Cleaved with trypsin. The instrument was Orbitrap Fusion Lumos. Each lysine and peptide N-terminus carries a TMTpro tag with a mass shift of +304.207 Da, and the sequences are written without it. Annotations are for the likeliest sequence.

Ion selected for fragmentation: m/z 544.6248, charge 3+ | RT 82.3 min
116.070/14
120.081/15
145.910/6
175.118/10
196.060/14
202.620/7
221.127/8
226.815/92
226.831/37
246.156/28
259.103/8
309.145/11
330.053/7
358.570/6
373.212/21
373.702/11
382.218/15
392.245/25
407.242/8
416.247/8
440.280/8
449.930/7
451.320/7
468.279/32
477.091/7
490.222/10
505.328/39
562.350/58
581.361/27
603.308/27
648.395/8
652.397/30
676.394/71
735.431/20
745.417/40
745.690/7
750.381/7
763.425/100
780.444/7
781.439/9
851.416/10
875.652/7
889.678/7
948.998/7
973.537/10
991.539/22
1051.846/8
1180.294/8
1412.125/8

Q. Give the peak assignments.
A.
175.118 → y1 +R
246.156 → y2 +A
490.222 → y4 +ED
603.308 → y5 +L
750.381 → y6 +F
851.416 → y7 +T
468.279 → b1 +Y
581.361 → b2 +I
652.397 → b3 +A
781.439 → b4 +E
763.425 → b4-H2O
440.280 → a1
120.081 → immonium F

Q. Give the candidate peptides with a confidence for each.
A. YIAETFLEDAR (very strong, 99%)

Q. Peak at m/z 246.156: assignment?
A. m/z 246.156 is due to y2, that is, the last 2 residues (AR), charge 1+.

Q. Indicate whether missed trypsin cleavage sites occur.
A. Count: 0.

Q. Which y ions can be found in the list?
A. y1, y2, y4, y5, y6 and y7.